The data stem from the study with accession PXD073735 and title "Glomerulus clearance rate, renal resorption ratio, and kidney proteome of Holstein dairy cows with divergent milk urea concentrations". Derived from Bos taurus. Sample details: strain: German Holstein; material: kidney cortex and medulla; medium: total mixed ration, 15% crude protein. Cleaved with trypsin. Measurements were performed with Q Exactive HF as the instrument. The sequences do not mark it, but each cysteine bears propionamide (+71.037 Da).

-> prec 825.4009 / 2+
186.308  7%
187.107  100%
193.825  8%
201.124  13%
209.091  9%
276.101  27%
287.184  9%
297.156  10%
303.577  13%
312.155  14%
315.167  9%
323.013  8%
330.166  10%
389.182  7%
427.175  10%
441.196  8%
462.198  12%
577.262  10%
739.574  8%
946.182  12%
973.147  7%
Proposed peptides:
1) LSEVEESISTLM(+15.99)QPA: strong
Modified residues: oxidation on M12 | Chemical formula: C69H116N16O28S | Theoretical neutral mass: 1648.7866 Da | Explained intensity: 62% | From protein: COMM domain-containing protein 1 (COMMD1, Q2M2T5)
Annotation: 187.11 [y2] | 201.12 [b2] | 276.10 [int(M(+15.99)Q)] | 297.16 [y3-H2O] | 312.16 [b3-H2O] | 315.17 [y3] | 330.17 [b3] | 462.20 [y4]